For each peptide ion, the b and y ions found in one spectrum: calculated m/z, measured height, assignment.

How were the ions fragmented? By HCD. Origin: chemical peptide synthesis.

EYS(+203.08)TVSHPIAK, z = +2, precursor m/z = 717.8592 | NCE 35
| 147.113 | 40 | [y1]
| 218.150 | 250 | [y2]
| 293.113 | 110 | [b2]
| 331.234 | 40 | [y3]
| 428.287 | 999 | [y4]
| 565.346 | 230 | [y5]
| 652.378 | 450 | [y6]
| 751.446 | 210 | [y7]
| 852.494 | 160 | [y8]
| 1142.605 | 30 | [y9]

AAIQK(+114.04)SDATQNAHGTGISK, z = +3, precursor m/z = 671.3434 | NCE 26
| 143.081 | 101 | [b2]
| 147.113 | 101 | [y1]
| 234.145 | 261 | [y2]
| 256.166 | 203 | [b3]
| 350.193 | 72 | [y7++]
| 384.224 | 130 | [b4]
| 404.250 | 58 | [y4]
| 442.733 | 43 | [y9++]
| 506.762 | 72 | [y10++]
| 557.286 | 232 | [y11++]
| 562.320 | 232 | [y6]
| 592.805 | 478 | [y12++]
| 626.362 | 203 | [b5]
| 650.318 | 203 | [y13++]
| 693.834 | 985 | [y14++]
| 699.378 | 275 | [y7]
| 713.394 | 43 | [b6]
| 770.416 | 188 | [y8]
| 814.903 | 999 | [y15++]
| 833.401 | 72 | [b16++]
| 878.932 | 594 | [y16++]
| 884.458 | 203 | [y9]
| 933.459 | 43 | [b18++]
| 935.474 | 261 | [y17++]
| 1012.517 | 116 | [y10]

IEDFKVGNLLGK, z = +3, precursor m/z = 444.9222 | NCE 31
| 147.113 | 330 | [y1]
| 204.134 | 999 | [y2]
| 243.134 | 579 | [b2]
| 317.218 | 769 | [y3]
| 358.161 | 360 | [b3]
| 414.769 | 120 | [y8++]
| 430.302 | 220 | [y4]
| 505.229 | 330 | [b4]
| 545.816 | 40 | [y10++]
| 610.338 | 100 | [y11++]
| 828.530 | 200 | [y8]
| 975.599 | 50 | [y9]

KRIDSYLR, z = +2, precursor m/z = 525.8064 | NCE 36
| 175.119 | 999 | [y1]
| 285.203 | 158 | [b2]
| 288.203 | 13 | [y2]
| 382.208 | 53 | [b6++]
| 451.266 | 26 | [y3]
| 461.759 | 250 | [y7++]
| 513.314 | 500 | [b4]
| 538.298 | 802 | [y4]
| 600.346 | 66 | [b5]
| 653.325 | 237 | [y5]
| 763.410 | 342 | [b6]
| 766.409 | 605 | [y6]
| 876.494 | 276 | [b7]

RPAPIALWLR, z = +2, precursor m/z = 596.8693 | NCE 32
| 175.119 | 849 | [y1]
| 254.161 | 40 | [b2]
| 288.203 | 40 | [y2]
| 303.690 | 20 | [b6++]
| 325.198 | 50 | [b3]
| 360.232 | 40 | [b7++]
| 434.774 | 190 | [y7++]
| 453.271 | 80 | [b8++]
| 470.292 | 20 | [y8++]
| 474.282 | 50 | [y3]
| 518.819 | 90 | [y9++]
| 535.335 | 50 | [b5]
| 587.366 | 40 | [y4]
| 606.372 | 180 | [b6]
| 658.404 | 80 | [y5]
| 719.456 | 529 | [b7]
| 771.488 | 30 | [y6]
| 868.540 | 310 | [y7]
| 905.536 | 370 | [b8]
| 939.577 | 140 | [y8]
| 1018.620 | 330 | [b9]
| 1036.630 | 999 | [y9]

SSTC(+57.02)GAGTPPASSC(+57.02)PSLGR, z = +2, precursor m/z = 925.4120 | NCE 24
| 175.119 | 10 | [y1]
| 232.140 | 40 | [y2]
| 436.150 | 10 | [b4]
| 529.309 | 90 | [y5]
| 564.208 | 40 | [b6]
| 564.777 | 170 | [y11++]
| 621.230 | 20 | [b7]
| 689.340 | 30 | [y6]
| 722.277 | 180 | [b8]
| 776.372 | 30 | [y7]
| 787.856 | 20 | [y16++]
| 838.380 | 20 | [y17++]
| 863.404 | 60 | [y8]
| 987.420 | 10 | [b11]
| 1031.494 | 60 | [y10]
| 1128.547 | 999 | [y11]
| 1229.594 | 60 | [y12]
| 1286.616 | 140 | [y13]
| 1321.515 | 20 | [b14]
| 1357.653 | 20 | [y14]
| 1414.674 | 30 | [y15]

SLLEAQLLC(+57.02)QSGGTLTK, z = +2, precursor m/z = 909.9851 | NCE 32
| 147.113 | 90 | [y1]
| 201.123 | 639 | [b2]
| 248.160 | 220 | [y2]
| 314.207 | 310 | [b3]
| 361.245 | 120 | [y3]
| 443.250 | 270 | [b4]
| 462.292 | 80 | [y4]
| 476.232 | 10 | [y9++]
| 514.287 | 190 | [b5]
| 519.314 | 130 | [y5]
| 576.335 | 290 | [y6]
| 642.346 | 170 | [b6]
| 663.367 | 450 | [y7]
| 755.430 | 210 | [b7]
| 791.426 | 200 | [y8]
| 868.514 | 50 | [b8]
| 951.456 | 999 | [y9]
| 1028.544 | 10 | [b9]
| 1064.541 | 979 | [y10]
| 1177.625 | 589 | [y11]
| 1305.683 | 260 | [y12]
| 1376.720 | 320 | [y13]
| 1505.763 | 130 | [y14]
| 1618.847 | 30 | [y15]